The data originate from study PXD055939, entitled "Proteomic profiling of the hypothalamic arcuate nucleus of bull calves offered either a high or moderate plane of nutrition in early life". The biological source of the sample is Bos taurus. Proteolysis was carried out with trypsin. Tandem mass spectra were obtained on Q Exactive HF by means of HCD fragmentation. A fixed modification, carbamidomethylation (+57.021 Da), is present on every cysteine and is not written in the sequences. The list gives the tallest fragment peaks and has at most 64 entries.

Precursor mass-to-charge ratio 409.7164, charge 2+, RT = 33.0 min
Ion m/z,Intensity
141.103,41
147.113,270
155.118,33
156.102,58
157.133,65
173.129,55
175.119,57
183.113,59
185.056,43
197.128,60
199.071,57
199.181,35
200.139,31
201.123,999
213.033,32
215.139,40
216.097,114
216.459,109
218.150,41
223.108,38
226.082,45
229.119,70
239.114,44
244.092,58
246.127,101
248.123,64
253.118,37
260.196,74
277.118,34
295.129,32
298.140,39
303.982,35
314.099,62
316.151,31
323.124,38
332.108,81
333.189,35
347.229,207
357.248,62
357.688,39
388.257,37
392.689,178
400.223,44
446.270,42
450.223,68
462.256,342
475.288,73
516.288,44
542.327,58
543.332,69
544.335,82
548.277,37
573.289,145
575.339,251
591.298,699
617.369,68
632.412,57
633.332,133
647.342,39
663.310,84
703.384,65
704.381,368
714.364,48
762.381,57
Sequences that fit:
- NELDSLK	0.99
Chemical formula: C34H59N9O14; Precursor mass error: +0.1 ppm; Bond coverage: 6 of 6; Species: Bos taurus; Precursor neutral mass: 817.418 Da
Peaks accounted for: {"y6+": 704.381, "y4+": 462.256, "y1+": 147.113, "y5+": 575.339, "y3+": 347.229, "a2+": 216.097, "y2+": 260.196, "b2+": 244.092, "b2-H2O+": 226.082, "internal-LDS-H2O": 298.140, "internal-LDS": 316.151}